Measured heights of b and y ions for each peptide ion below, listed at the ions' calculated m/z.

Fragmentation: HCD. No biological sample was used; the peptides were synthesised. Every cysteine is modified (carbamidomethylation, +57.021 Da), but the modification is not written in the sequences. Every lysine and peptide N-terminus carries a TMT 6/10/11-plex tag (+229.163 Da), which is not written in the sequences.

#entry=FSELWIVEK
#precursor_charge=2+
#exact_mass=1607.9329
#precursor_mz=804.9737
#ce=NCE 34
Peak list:
376.276 [100] (y1)
377.239 [56] (b1)
464.271 [27] (b2)
505.318 [71] (y2)
593.313 [94] (b3)
604.387 [87] (y3)
706.397 [86] (b4)
717.471 [56] (y4)
892.477 [62] (b5)
903.550 [46] (y5)
1005.561 [40] (b6)
1016.634 [20] (y6)
1104.629 [20] (b7)
1145.677 [7] (y7)
1232.709 [22] (y8)
1233.672 [29] (b8)
$$$$

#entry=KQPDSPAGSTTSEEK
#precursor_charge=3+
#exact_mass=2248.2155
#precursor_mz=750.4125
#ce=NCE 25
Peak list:
294.218 [1] (b1(2+))
358.247 [6] (b2(2+))
376.276 [7] (y1)
464.287 [100] (b4(2+))
505.318 [7] (y2)
507.803 [17] (b5(2+))
587.428 [3] (b1)
591.848 [13] (b7(2+))
618.319 [9] (y10(2+))
620.359 [7] (b8(2+))
634.361 [5] (y3)
661.836 [2] (y11(2+))
663.875 [9] (b9(2+))
714.398 [12] (b10(2+))
715.487 [2] (b2)
721.393 [11] (y4)
764.922 [12] (b11(2+))
767.875 [3] (y13(2+))
808.438 [5] (b12(2+))
822.441 [9] (y5)
872.960 [10] (b13(2+))
923.488 [7] (y6)
927.566 [3] (b4)
937.481 [9] (b14(2+))
1010.520 [7] (y7)
1014.598 [4] (b5)
1067.542 [6] (y8)
1138.579 [2] (y9)
1235.632 [5] (y10)
1322.664 [30] (y11)
1534.743 [2] (y13)
$$$$

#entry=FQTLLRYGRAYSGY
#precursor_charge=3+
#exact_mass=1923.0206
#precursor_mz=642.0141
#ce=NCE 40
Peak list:
182.081 [11] (y1)
239.103 [7] (y2)
326.135 [3] (y3)
377.239 [44] (b1)
494.811 [19] (b6(2+))
505.297 [65] (b2)
546.765 [2] (y9(2+))
560.235 [2] (y5)
576.342 [3] (b7(2+))
604.853 [10] (b8(2+))
606.345 [100] (b3)
659.849 [5] (y11(2+))
710.373 [5] (y12(2+))
719.429 [46] (b4)
773.358 [19] (y7)
799.954 [22] (b11(2+))
832.513 [12] (b5)
936.421 [38] (y8)
1092.522 [2] (y9)
$$$$

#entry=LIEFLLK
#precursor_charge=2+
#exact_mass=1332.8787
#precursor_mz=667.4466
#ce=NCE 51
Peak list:
343.254 [100] (b1)
376.276 [35] (y1)
456.338 [43] (b2)
489.360 [16] (y2)
585.381 [72] (b3)
602.444 [6] (y3)
732.449 [18] (b4)
749.512 [2] (y4)
845.533 [2] (b5)
878.555 [1] (y5)
$$$$

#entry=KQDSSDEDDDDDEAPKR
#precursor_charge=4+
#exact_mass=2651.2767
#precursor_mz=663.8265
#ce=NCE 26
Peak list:
350.737 [50] (y4(2+))
415.258 [75] (y5(2+))
415.760 [75] (b3(2+))
472.772 [50] (y6(2+))
530.285 [50] (y7(2+))
587.799 [25] (y8(2+))
739.854 [25] (b9(2+))
797.368 [25] (b10(2+))
854.881 [50] (b11(2+))
911.892 [50] (y14(2+))
912.395 [100] (b12(2+))
976.916 [25] (b13(2+))
$$$$

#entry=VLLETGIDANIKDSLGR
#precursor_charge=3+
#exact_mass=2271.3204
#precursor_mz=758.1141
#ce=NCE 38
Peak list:
173.116 [3] (y3(2+))
175.119 [35] (y1)
232.140 [9] (y2)
329.239 [89] (b1)
345.224 [5] (y3)
432.257 [100] (y4)
442.323 [74] (b2)
452.774 [2] (y6(2+))
509.316 [4] (y7(2+))
547.283 [12] (y5)
555.407 [43] (b3)
566.338 [4] (y8(2+))
601.856 [32] (y9(2+))
659.370 [3] (y10(2+))
684.449 [39] (b4)
744.423 [4] (y12(2+))
785.497 [14] (b5)
794.946 [5] (y13(2+))
842.518 [30] (b6)
859.468 [5] (y14(2+))
863.529 [1] (b12(2+))
904.541 [7] (y6)
916.010 [5] (y15(2+))
921.043 [4] (b13(2+))
972.552 [6] (y16(2+))
1017.625 [4] (y7)
1049.612 [4] (b16(2+))
1070.630 [14] (b8)
1131.668 [4] (y8)
1141.667 [4] (b9)
1202.705 [15] (y9)
1255.710 [4] (b10)
1317.732 [9] (y10)
1430.816 [3] (y11)
1487.838 [6] (y12)
1588.886 [7] (y13)
1717.928 [4] (y14)
1831.012 [2] (y15)
$$$$

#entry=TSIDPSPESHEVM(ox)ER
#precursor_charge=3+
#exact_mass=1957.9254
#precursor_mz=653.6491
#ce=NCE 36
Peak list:
175.119 [8] (y1)
304.162 [1] (y2)
331.218 [4] (b1)
408.687 [8] (y6(2+))
418.250 [9] (b2)
451.197 [3] (y3)
452.203 [9] (y7(2+))
516.724 [1] (y8(2+))
531.334 [12] (b3)
550.265 [6] (y4)
565.251 [28] (y9(2+))
608.767 [4] (y10(2+))
646.361 [100] (b4)
657.293 [8] (y11(2+))
679.308 [11] (y5)
705.341 [3] (b11(2+))
743.414 [4] (b5)
816.367 [6] (y6)
830.446 [23] (b6)
903.399 [9] (y7)
1032.442 [5] (y8)
1056.541 [3] (b8)
1129.494 [9] (y9)
1143.573 [3] (b9)
$$$$